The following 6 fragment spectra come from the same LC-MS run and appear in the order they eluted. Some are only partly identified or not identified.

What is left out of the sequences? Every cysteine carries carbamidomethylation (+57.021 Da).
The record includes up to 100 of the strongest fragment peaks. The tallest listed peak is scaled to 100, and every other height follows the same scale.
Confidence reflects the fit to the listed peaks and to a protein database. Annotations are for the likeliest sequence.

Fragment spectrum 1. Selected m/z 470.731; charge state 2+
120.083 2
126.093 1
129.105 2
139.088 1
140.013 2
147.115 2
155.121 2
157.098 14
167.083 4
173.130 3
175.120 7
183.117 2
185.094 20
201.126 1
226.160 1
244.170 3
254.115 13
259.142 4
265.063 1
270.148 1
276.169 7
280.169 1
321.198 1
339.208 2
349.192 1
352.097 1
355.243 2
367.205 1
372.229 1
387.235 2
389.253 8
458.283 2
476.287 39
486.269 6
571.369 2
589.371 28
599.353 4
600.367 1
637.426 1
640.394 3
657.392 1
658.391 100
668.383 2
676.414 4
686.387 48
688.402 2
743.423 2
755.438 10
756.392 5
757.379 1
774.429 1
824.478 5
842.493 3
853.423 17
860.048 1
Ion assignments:
- y6-H3PO4, 658.391
- y4, 476.287
- y5, 589.371
- b2, 185.094
- y7, 853.423
- a2, 157.098
- b3-H3PO4, 254.115
- y7-H3PO4, 755.438
- y3, 389.253
- y1, 175.120
- y2, 276.169
- y2-NH3, 259.142
- b2-H2O, 167.083
- internal LS-CO, 173.130
- internal PS[Phospho], 265.063
- b3, 352.097
- y3-NH3, 372.229
- b4-H3PO4, 367.205
- internal LS, 201.126
Shortlist:
#1 SPS[Phospho]LSLTR	moderate
#2 S[Phospho]PSLSLTR	very weak
The fragments leave the site open.

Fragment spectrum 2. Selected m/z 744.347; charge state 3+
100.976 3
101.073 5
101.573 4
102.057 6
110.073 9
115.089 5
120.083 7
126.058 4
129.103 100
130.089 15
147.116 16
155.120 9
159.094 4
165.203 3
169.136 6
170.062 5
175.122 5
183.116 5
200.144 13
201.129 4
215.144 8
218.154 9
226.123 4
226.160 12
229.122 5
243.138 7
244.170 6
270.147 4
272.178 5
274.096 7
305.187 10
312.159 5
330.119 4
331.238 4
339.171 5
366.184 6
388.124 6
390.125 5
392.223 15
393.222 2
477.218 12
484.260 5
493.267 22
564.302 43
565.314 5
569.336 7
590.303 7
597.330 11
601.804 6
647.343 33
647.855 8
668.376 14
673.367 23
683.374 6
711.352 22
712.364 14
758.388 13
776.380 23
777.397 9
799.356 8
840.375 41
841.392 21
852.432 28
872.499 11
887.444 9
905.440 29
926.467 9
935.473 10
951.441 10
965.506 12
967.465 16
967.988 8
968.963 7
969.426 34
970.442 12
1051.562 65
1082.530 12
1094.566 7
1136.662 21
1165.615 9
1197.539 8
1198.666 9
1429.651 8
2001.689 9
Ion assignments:
- y1-H2O, 129.103
- b10-H3PO4, 1051.562
- y6, 564.302
- y8, 840.375
- y9, 969.426
- b12-H3PO4 2+, 647.343
- y8-CH4SO, 776.380
- y5, 493.267
- y7, 711.352
- y1, 147.116
- y18-H3PO4 2+, 967.465
- y4, 392.223
- y1-NH3, 130.089
- b2, 200.144
- y10, 1082.530
- internal PKEEL, 597.330
- y3, 305.187
- y2, 218.154
- y11, 1197.539
- imm E, 102.057
- b6, 683.374
- b2-NH3, 183.116
Shortlist:
#1 KAPKEELAS[Phospho]DLEEM[Oxidation]ATSSAK	very strong
Backbone bonds with an ion: 13 of 19

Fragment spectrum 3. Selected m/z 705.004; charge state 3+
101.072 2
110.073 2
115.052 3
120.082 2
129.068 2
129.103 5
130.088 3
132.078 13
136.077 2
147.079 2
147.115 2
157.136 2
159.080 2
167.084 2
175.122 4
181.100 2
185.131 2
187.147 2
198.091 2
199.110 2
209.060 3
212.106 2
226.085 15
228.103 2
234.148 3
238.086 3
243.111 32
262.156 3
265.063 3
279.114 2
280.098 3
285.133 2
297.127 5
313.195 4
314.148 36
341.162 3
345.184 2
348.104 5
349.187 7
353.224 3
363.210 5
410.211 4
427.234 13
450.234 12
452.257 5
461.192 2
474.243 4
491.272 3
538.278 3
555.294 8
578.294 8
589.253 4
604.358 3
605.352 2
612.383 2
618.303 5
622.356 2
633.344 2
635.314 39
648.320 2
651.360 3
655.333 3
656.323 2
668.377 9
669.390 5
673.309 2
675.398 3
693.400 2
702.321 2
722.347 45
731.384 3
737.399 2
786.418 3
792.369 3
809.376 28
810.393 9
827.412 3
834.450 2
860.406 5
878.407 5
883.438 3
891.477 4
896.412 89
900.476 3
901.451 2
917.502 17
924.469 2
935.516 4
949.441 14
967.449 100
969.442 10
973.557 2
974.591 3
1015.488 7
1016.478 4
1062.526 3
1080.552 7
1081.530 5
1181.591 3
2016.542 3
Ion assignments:
- y10, 967.449
- y9, 896.412
- y7, 722.347
- y6, 635.314
- b3, 314.148
- b2, 243.111
- y8, 809.376
- b2-NH3, 226.085
- y10-H2O, 949.441
- b4, 427.234
- y4, 450.234
- b6, 668.377
- b5, 555.294
- y5, 578.294
- y3, 349.187
- y9-H2O, 878.407
- y1, 175.122
- b4-NH3, 410.211
- y12, 1181.591
- y2, 262.156
- y11-H2O, 1062.526
- internal S[Phospho]P, 265.063
- imm Q, 101.072
- b7-H3PO4, 737.399
- internal AI-CO, 157.136
- internal PT, 199.110
- internal AI, 185.131
- b8-H3PO4, 834.450
- internal PT-H2O, 181.100
Shortlist:
#1 NQAIQIS[Phospho]PTIASSSGQTSSR	very strong
Backbone bonds with an ion: 16 of 19

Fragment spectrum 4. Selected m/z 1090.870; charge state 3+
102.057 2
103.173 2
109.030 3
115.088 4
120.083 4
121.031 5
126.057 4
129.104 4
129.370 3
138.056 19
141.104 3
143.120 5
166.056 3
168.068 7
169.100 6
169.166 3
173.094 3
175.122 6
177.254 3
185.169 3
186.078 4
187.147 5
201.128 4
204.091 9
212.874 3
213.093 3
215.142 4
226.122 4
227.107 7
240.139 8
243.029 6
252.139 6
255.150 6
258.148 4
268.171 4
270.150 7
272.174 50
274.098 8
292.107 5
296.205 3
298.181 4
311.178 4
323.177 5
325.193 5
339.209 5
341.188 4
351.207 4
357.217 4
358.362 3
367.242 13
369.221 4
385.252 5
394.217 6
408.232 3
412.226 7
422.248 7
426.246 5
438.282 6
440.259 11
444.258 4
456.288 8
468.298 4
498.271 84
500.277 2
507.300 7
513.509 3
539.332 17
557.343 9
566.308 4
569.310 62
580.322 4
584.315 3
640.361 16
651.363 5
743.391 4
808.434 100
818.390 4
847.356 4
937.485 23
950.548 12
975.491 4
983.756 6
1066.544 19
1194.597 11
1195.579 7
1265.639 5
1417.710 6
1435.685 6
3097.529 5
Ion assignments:
- y8, 808.434
- y4, 498.271
- y5, 569.310
- y2, 272.174
- y9, 937.485
- y10, 1066.544
- b6-H2O, 539.332
- y6, 640.361
- b4-H2O, 367.242
- b11-H2O, 950.548
- y11, 1194.597
- b6, 557.343
- internal AAP, 240.139
- b5, 456.288
- internal EP, 227.107
- internal ATP, 270.150
- internal PATAA, 412.226
- y1, 175.122
- internal PA, 169.100
- y2-NH3, 255.150
- internal ATP-H2O, 252.139
- y14-H3PO4, 1435.685
- b5-H2O, 438.282
- y12, 1265.639
- internal TI-CO, 187.147
- internal PAAV, 339.209
- a2, 143.120
- b4, 385.252
- internal AAPA, 311.178
- internal AVS, 258.148
- internal ATPA, 341.188
- internal VT, 201.128
- internal TI, 215.142
- internal PAAAP, 408.232
- internal PA-CO, 141.104
- internal AT, 173.094
- imm E, 102.057
Shortlist:
#1 AVTIATPATAAPAAVSAATTTS[Phospho]AQEEPAAAPEPR	very weak
#2 AVTIATPAT[Phospho]AAPAAVSAATTTSAQEEPAAAPEPR	very weak
#3 AVTIATPATAAPAAVSAATTT[Phospho]SAQEEPAAAPEPR	very weak
The fragments leave the site open.

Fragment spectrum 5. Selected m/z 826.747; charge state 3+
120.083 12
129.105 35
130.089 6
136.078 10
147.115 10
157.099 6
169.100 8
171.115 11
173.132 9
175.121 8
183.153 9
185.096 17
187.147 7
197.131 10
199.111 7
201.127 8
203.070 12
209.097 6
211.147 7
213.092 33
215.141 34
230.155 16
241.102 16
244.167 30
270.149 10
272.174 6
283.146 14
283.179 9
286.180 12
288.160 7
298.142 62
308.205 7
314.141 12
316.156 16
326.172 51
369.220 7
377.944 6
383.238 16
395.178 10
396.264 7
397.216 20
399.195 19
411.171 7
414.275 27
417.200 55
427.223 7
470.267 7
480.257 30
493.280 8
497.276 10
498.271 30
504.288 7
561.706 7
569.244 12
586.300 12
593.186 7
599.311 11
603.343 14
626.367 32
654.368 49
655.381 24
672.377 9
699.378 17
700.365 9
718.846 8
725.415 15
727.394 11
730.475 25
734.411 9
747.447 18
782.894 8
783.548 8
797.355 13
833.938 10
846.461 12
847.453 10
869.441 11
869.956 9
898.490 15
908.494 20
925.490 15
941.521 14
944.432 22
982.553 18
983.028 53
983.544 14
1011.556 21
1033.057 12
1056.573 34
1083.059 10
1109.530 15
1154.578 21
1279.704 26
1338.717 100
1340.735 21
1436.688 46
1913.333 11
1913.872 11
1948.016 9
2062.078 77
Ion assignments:
- y13-H3PO4, 1338.717
- y19, 2062.078
- b3-H2O, 298.142
- b4, 417.200
- internal PDI, 326.172
- y13, 1436.688
- y1-H2O, 129.105
- y10-H3PO4, 1056.573
- y2, 244.167
- y9-H3PO4 2+, 480.257
- internal IATK, 414.275
- y8, 944.432
- y10, 1154.578
- internal PDIA, 397.216
- b4-H2O, 399.195
- y19-H3PO4 2+, 982.553
- y7-H3PO4, 699.378
- b3, 316.156
- y17 2+, 925.490
- b21-NH3 2+, 1109.530
- internal PGQ, 283.146
- y7, 797.355
- y8-H3PO4, 846.461
- internal TPD, 314.141
- y20-H3PO4 2+, 1033.057
- imm F, 120.083
- y6-H3PO4, 586.300
- y5, 569.244
- b2, 203.070
- internal IAT, 286.180
- y1, 147.115
- internal KPG, 283.179
- y13 2+, 718.846
- y14 2+, 782.894
- internal PGQPL, 493.280
- a3, 288.160
- y3, 411.171
- internal ITPD, 427.223
- y3-H3PO4 2+, 157.099
- y1-NH3, 130.089
Shortlist:
#1 DSITPDIATKPGQPLFLDSAS[Phospho]PK	strong
Backbone bonds with an ion: 13 of 22

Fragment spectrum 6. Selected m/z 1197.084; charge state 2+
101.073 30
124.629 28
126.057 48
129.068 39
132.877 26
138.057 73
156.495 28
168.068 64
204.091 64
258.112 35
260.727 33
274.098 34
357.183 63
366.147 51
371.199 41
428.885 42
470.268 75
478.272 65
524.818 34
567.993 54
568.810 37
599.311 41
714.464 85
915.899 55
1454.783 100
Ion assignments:
- y14-H3PO4, 1454.783
- b5, 470.268
- y4, 478.272
- b4, 357.183
- b2, 129.068
- b3, 258.112
- a2, 101.073
Shortlist:
#1 GAEVLLEEPLPLETAGES[Phospho]PSFK	weak

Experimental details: Organism of origin: Mus musculus. Cells lysed in SDS, S-trap digestion with trypsin, C18 desalting, Fe-NTA phosphopeptide enrichment on AssayMAP Bravo; nanoACQUITY C18 100-min gradient, Q Exactive positive mode DDA, PEAKS label-free quantitation. The sample: strain: D10.G4.1 T cell line; material: CD4+ T cells; time: 10 min; medium: RPMI 1640 with 10% fetal bovine serum and IL-2; extract: Fe-NTA phosphopeptide enrichment of tryptic digest. Digested with trypsin. Spectra from Q Exactive HF.